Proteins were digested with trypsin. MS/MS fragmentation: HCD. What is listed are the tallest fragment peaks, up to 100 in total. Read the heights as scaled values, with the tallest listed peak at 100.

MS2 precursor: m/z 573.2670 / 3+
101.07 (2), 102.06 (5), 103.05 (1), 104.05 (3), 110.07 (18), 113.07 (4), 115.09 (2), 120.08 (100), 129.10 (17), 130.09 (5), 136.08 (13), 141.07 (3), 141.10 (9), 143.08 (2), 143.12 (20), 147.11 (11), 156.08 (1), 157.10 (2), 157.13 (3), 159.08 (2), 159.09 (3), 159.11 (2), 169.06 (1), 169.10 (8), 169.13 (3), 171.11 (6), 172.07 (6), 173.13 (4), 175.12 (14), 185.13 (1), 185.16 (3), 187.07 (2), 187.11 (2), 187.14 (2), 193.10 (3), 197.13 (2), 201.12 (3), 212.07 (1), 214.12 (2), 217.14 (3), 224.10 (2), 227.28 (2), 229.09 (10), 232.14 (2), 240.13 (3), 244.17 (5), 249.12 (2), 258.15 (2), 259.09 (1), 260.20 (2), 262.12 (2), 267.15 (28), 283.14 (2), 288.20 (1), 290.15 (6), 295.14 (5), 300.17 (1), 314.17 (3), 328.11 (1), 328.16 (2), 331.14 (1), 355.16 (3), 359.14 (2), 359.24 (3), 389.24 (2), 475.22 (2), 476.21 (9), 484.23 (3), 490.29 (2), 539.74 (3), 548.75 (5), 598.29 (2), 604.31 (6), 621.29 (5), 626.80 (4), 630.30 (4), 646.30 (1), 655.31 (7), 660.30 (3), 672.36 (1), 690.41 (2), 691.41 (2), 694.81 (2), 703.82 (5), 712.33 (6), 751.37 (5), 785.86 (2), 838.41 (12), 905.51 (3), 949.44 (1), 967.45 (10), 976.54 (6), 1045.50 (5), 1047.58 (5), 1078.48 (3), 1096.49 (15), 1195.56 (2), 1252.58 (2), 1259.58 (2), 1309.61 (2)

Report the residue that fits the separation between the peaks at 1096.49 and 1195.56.
The interval measures 99.07 and matches valine (V), residue mass 99.07.

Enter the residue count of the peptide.
The peptide is 15 residues long.

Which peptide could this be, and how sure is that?
FFNGGVEESFKGEDR
Estimated confidence: high, 99%

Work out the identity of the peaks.
175.12 = y1 | 290.15 = y2 | 476.21 = y4 | 604.31 = y5 | 751.37 = y6 | 838.41 = y7 | 967.45 = y8 | 484.23 = y8^2 | 1096.49 = y9 | 548.75 = y9^2 | 1195.56 = y10 | 598.29 = y10^2 | 1252.58 = y11 | 626.80 = y11^2 | 1309.61 = y12 | 655.31 = y12^2 | 712.33 = y13^2 | 785.86 = y14^2 | 295.14 = b2 | 949.44 = y8-H2O | 475.22 = y8-H2O^2 | 1078.48 = y9-H2O | 539.74 = y9-H2O^2 | 646.30 = y12-H2O^2 | 703.82 = y13-NH3^2 | 267.15 = a2 | 129.10 = int(GV-CO) | 157.10 = int(GV) | 159.08 = int(GE-CO) | 169.06 = int(GE-H2O) | 172.07 = int(NG) | 187.07 = int(GE) | 214.12 = int(GGV) | 229.09 = int(NGG) | 259.09 = int(EE) | 262.12 = int(FN) | 328.16 = int(NGGV) | 102.06 = Imm-E | 120.08 = Imm-F

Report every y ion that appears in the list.
y1, y2, y4, y5, y6, y7, y8, y9, y10, y11, y12, y13 and y14.

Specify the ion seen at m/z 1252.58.
Peak m/z 1252.58 -> y11: the last 11 residues (GVEESFKGEDR), charge 1+.